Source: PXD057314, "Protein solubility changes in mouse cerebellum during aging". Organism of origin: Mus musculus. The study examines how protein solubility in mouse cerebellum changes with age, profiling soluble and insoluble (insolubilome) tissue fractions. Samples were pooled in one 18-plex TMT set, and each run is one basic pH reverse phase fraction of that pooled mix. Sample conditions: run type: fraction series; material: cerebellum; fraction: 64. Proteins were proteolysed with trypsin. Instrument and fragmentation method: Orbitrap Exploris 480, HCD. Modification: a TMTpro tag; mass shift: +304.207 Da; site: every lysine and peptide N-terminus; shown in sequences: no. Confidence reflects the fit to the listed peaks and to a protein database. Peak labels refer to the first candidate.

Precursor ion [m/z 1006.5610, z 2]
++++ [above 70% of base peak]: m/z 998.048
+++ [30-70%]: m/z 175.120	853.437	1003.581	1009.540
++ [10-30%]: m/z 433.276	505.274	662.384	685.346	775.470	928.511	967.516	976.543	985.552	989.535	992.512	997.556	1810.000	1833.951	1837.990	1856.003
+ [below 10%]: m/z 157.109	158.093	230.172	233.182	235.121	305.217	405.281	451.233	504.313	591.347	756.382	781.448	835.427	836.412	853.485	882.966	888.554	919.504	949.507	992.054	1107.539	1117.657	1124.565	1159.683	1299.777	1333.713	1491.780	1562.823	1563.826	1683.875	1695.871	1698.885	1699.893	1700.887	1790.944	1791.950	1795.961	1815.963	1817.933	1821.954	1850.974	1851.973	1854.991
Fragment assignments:
mz,ion
175.12,y1
451.23,y3
685.35,y5
756.38,y6
853.44,y7
1009.54,y8
505.27,y8++
1124.57,y9
433.28,b1
504.31,b2
591.35,b3
662.38,b4
775.47,b5
888.55,b6
1003.58,b7
1159.68,b8
781.45,b12++
1837.99,b14
919.50,b14++
157.11,y1-H2O
158.09,y1-NH3
835.43,y7-H2O
836.41,y7-NH3
992.51,y8-NH3
1107.54,y9-NH3
1333.71,y11-NH3
1491.78,y13-NH3
1562.82,y14-NH3
405.28,a1
1810.00,a14
997.56,precursor-H2O++
998.05,precursor-NH3++
235.12,internal-PH
305.22,cleaved tag
1563.83,y14-NH3 iso1
Call: QASALIDRPAPHFER
Estimated confidence: 0.99
Modifications: only the fixed ones
Formula: C83[13C]7H143N25[15N]2O25
Backbone bonds with an ion: 12 of 14
Protein: Protein 4.1 (Epb41, P48193)
Protein positions: 520-534
Taxon: Mus musculus